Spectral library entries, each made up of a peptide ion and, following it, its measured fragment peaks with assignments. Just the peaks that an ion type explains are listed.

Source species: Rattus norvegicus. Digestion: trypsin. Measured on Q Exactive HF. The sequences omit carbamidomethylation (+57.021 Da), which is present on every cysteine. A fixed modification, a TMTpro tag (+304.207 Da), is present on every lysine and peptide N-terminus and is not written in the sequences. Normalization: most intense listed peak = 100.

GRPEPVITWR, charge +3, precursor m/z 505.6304
112.087  4.6 [imm R-NH3]
158.092  6.1 [y_1-NH3]
159.092  19.6 [imm W]
175.119  26.8 [y_1]
299.685  4.9 [b_3-NH3^2]
344.172  7.3 [y_2-NH3]
445.219  4.6 [y_3-NH3]
462.246  6.0 [y_3]
501.311  16.3 [b_2-NH3]
518.337  10.8 [b_2]
575.330  11.4 [y_4]
674.398  7.0 [y_5]
716.438  7.1 [a_4]
727.406  7.4 [b_4-NH3]
744.432  15.4 [b_4]
771.451  57.0 [y_6]
912.558  6.4 [a_6]
940.553  11.2 [b_6]
997.547  49.1 [y_8]
1025.643  5.7 [a_7]
1053.638  9.9 [b_7]
1126.690  5.7 [a_8]
1136.680  5.2 [b_8-H2O]
1154.685  13.7 [b_8]
1514.876  100.0 [precursor]
How sure: very strong

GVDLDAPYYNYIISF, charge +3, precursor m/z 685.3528
120.081  29.3 [imm F]
136.076  34.9 [imm Y]
166.086  39.0 [y_1]
173.129  4.0 [IS-CO internal]
201.123  8.6 [IS internal]
229.118  6.1 [DL internal]
233.129  13.3 [PY-CO internal]
235.108  4.9 [y_2-H2O]
250.119  4.5 [YN-CO internal]
253.118  36.6 [y_2]
261.124  15.2 [PY internal]
278.114  11.9 [YN internal]
305.215  5.0 [whole tag]
362.236  4.9 [b_1]
424.187  9.1 [PYY internal]
441.176  8.7 [YYN internal]
461.304  12.2 [b_2]
538.230  19.3 [PYYN internal]
576.331  52.6 [b_3]
689.416  16.5 [b_4]
701.294  18.5 [PYYNY internal]
804.442  75.3 [b_5]
814.376  4.1 [PYYNYI internal]
847.485  4.9 [a_6]
857.470  6.4 [b_6-H2O]
875.479  100.0 [b_6]
972.533  9.4 [b_7]
1135.596  18.7 [b_8]
1575.765  10.1 [b_11]
How sure: very strong